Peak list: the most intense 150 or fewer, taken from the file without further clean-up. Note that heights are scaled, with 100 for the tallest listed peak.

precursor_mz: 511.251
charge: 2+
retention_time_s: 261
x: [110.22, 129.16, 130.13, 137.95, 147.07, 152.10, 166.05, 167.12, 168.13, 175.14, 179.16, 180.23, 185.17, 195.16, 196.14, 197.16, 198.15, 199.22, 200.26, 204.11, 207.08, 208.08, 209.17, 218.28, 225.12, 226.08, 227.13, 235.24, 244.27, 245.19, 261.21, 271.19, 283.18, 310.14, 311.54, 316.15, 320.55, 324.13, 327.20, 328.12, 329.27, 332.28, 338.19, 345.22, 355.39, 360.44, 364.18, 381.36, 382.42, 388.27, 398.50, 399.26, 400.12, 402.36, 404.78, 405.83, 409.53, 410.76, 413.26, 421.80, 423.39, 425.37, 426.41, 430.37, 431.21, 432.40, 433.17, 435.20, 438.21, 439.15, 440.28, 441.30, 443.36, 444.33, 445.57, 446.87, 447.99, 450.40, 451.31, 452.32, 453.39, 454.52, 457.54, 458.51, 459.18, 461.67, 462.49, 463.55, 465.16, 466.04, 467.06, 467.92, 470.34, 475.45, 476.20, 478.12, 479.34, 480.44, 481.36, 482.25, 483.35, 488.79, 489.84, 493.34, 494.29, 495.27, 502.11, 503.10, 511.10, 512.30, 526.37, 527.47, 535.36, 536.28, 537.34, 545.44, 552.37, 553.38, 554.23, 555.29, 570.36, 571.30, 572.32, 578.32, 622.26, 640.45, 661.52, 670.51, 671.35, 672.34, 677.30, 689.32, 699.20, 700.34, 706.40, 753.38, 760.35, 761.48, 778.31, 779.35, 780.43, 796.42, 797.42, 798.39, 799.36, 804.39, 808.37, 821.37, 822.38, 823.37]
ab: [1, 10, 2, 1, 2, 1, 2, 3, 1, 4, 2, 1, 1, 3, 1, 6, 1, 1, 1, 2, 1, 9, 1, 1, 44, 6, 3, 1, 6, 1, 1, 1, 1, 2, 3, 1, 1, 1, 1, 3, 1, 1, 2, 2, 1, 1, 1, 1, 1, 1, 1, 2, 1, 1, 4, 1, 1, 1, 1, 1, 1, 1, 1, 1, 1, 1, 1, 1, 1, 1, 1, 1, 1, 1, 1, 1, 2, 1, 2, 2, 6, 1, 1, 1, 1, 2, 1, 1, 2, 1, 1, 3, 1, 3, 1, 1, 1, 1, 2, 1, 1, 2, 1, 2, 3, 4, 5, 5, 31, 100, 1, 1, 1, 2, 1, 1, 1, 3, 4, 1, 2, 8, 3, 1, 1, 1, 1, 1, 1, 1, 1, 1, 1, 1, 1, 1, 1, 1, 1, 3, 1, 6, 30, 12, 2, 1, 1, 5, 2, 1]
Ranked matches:
1. SHPEPQ[Deamidated]TPK (0.95)
Modified residues: deamidation on Q6; Share of listed intensity explained: 30%; Bonds covered: 6 of 8; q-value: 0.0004; Measured neutral mass: 1020.487 Da
Identified fragments:
129.16,y(1)-H2O
147.07,y(1)
197.16,a(2)
207.08,b(2)-H2O
225.12,b(2)
244.27,y(2)
345.22,y(3)
451.31,b(4)
502.11,parent-H2O^2
554.23,y(5)-NH3
555.29,y(5)-NH3 13C
571.30,y(5)
572.32,y(5) 13C
700.34,y(6)
760.35,b(7)-H2O
761.48,b(7)-H2O 13C
778.31,b(7)
797.42,y(7)
798.39,y(7) 13C

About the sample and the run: Taxonomy: Homo sapiens. Recorded for this sample: material: cerebrospinal fluid. The proteins underwent trypsin digestion. Setup: Orbitrap Fusion Lumos, HCD. Fragment tolerance: 0.5 m/z.